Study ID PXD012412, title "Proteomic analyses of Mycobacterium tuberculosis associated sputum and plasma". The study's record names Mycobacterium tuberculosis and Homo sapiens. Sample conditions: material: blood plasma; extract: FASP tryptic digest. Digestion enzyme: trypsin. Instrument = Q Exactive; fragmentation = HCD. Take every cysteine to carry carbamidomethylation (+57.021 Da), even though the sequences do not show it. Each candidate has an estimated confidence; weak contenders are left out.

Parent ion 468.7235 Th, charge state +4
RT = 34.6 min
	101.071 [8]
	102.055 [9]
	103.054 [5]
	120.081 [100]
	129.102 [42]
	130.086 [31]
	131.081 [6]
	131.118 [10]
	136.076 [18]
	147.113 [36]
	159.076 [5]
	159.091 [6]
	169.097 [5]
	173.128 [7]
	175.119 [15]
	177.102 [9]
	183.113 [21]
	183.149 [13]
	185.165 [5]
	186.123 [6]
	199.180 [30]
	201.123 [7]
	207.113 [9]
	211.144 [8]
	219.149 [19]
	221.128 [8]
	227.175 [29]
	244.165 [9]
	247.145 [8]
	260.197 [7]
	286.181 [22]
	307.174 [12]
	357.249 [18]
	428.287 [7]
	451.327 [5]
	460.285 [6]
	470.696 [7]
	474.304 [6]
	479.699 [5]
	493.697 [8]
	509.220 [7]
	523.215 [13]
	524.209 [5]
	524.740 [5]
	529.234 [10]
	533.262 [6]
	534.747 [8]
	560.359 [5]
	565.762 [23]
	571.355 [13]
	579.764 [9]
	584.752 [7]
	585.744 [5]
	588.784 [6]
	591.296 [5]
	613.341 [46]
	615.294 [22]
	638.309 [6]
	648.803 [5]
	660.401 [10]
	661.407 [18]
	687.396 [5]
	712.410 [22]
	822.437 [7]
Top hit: no confident match
Measured neutral mass: 1870.865 Da